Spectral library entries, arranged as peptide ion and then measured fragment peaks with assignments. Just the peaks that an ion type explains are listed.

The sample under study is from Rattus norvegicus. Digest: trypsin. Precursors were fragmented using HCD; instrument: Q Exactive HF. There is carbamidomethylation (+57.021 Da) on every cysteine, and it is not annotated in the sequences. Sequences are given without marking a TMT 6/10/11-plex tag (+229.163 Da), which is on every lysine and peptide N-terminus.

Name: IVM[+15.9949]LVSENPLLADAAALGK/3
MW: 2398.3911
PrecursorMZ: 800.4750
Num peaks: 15
230.172 32 cleaved tag
258.110 10 int. ADA
300.155 6 int. LAD
331.127 8 int. SEN
376.276 96 y1
433.298 100 y2
510.291 9 int. PLLAD
546.382 33 y3
617.422 31 y4
688.452 19 y5
759.490 8 y6
874.522 11 y7
945.560 11 y8
1017.587 7 b7
1131.630 43 b8
Estimated confidence: 0.99

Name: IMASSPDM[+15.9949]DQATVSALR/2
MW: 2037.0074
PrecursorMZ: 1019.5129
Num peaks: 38
175.119 9 y1
230.171 17 cleaved tag
315.261 11 a1
343.256 22 b1
446.276 3 y4
474.295 12 b2
517.338 2 a3
545.336 12 b3
629.362 2 y6-NH3
632.363 10 b4
646.387 2 y6
691.404 1 a5
701.387 3 b5-H2O
717.422 2 y7
719.400 13 b5
828.446 1 y8-NH3
845.488 14 y8
903.486 3 a7
931.480 9 b7
987.516 100 precursor-CH4SO²⁺
1010.517 3 precursor-H2O²⁺
1011.010 7 precursor-NH3²⁺
1043.552 7 y10-CH4SO
1107.533 2 y10
1129.537 4 b9-CH4SO
1193.535 4 b9
1255.625 7 y12-CH4SO
1319.625 3 y12
1320.632 3 y12 isotope
1321.609 1 b10
1342.664 2 y13-CH4SO
1406.667 2 y13
1429.696 4 y14-CH4SO
1493.687 4 b12
1500.733 3 y15-CH4SO
1564.724 3 y15
1631.777 7 y16-CH4SO
1695.771 3 y16
Estimated confidence: 0.99